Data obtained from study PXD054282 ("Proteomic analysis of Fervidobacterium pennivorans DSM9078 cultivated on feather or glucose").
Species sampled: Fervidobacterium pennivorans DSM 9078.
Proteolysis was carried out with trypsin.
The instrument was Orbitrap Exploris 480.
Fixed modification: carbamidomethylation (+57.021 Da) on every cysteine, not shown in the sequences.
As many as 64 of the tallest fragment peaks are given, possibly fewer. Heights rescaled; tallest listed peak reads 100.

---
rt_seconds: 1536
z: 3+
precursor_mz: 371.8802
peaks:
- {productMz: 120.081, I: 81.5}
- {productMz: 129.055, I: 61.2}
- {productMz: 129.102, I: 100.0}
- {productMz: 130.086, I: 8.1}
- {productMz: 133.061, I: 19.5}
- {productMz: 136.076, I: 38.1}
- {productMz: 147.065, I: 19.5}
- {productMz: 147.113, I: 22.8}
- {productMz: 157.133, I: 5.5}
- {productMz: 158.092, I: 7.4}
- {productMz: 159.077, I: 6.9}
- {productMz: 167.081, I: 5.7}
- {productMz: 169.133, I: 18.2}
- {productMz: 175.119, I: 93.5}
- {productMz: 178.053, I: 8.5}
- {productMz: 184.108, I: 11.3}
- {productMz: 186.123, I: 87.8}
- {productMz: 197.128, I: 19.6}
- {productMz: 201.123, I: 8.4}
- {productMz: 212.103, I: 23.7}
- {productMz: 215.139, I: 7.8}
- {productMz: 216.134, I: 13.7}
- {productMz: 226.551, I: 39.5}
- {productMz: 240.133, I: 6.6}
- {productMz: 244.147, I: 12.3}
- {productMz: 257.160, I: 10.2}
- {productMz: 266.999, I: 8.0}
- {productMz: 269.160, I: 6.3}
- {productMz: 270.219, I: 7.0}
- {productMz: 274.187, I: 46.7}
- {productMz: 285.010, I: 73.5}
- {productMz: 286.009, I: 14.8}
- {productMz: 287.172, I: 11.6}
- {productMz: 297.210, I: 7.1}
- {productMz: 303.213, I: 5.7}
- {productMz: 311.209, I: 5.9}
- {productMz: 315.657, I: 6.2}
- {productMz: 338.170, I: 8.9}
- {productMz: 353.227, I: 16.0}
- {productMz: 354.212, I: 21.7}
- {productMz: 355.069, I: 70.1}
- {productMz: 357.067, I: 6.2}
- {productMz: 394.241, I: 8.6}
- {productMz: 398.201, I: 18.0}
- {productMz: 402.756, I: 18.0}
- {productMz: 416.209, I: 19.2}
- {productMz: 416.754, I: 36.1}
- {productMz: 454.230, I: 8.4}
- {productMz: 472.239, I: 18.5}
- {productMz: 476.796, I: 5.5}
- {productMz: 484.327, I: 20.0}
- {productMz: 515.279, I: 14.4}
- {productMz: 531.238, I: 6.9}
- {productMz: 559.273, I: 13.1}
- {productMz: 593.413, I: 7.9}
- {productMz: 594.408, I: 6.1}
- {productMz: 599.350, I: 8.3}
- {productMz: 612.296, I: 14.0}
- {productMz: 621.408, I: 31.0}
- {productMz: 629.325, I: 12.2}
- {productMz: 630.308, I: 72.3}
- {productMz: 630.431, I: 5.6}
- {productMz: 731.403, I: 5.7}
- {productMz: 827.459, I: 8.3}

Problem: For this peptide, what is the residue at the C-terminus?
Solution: R (arginine).

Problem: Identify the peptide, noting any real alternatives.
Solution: ASKEVDIPVR
Est. probability: 99%

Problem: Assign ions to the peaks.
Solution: 175.119 is y1, 274.187 is y2, 186.123 is y3++, 484.327 is y4, 599.350 is y5, 827.459 is y7, 159.077 is b2, 287.172 is b3, 416.209 is b4, 515.279 is b5, 630.308 is b6, 315.657 is b6++, 158.092 is y1-NH3, 257.160 is y2-NH3, 353.227 is y3-H2O, 354.212 is y3-NH3, 269.160 is b3-H2O, 398.201 is b4-H2O, 612.296 is b6-H2O, 472.239 is internal-KEVD

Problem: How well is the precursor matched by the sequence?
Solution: The calculated value is m/z 371.8803, and the resulting error is -0.2 ppm.

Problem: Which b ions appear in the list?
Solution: b2, b3, b4, b5 and b6.

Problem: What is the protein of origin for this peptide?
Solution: EDD domain protein, DegV family (Ferpe_0426, H9UAM3), residues 110 to 119.

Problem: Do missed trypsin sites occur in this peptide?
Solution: Missed after K3; count 1.